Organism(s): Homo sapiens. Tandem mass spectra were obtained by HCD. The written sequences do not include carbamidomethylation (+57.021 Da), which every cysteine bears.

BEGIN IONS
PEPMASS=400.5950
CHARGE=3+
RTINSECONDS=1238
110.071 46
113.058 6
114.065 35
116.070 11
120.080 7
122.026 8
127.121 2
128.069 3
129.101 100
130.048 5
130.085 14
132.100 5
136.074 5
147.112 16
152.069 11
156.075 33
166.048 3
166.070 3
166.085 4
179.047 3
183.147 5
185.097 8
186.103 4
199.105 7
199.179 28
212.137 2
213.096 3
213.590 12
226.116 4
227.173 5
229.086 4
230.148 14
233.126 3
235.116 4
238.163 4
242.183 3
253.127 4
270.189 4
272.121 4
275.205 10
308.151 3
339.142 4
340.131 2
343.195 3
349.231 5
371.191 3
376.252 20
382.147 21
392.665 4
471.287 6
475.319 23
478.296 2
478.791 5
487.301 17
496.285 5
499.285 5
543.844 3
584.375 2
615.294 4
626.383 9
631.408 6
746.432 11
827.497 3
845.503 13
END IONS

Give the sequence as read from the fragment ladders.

Given a precursor m/z of 400.5950 and a charge of 3+, the neutral mass equals 1198.763 Da.

Reading from the C-terminal end, the y series starts at water plus a proton (19.018):
y1 147.112: +128.094 = K
y2 275.205: +128.093 = K
y3 376.252: +101.047 = T
y4 475.319: +99.067 = V
y 631.408: +156.089 = a mass that would fit R, or G + V
y 746.432: +115.024 = D
y 845.503: +99.071 = V
From the last y ion up to MH+: 354.27 = unidentified residues

Series: b; read from: N-terminus; start: a proton (1.007):
b2 227.173: +226.166 = possibly L/I + L/I
b 626.383: +399.210 = unidentified residues

b 227.173 plus y 845.503 differs from the neutral mass plus two protons by 128.10 = K
b 626.383 plus y 631.408 differs from the neutral mass plus two protons by 57.01 = G
b 626.383 plus y 475.319 differs from the neutral mass plus two protons by 99.08 = V

Partial sequence: [226.166 Da]KVDGVVTKK.

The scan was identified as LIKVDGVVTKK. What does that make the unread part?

Gap 226.166 -> LI (226.168)
Calculated mass 1198.765 Da; observed 1198.763 Da.

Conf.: 99%
Marked peaks:
y1-H2O: 129.101
y1-NH3: 130.085
y1: 147.112
a2: 199.179
b2: 227.173
y4^2: 238.163
int VDG: 272.121
y2: 275.205
int KVD: 343.195
int VDGV: 371.191
y3: 376.252
y4: 475.319
y9-H2O^2: 478.296
y9-NH3^2: 478.791
y9^2: 487.301
y10^2: 543.844
b6: 626.383
y6: 631.408
y7: 746.432
y8-H2O: 827.497
y8: 845.503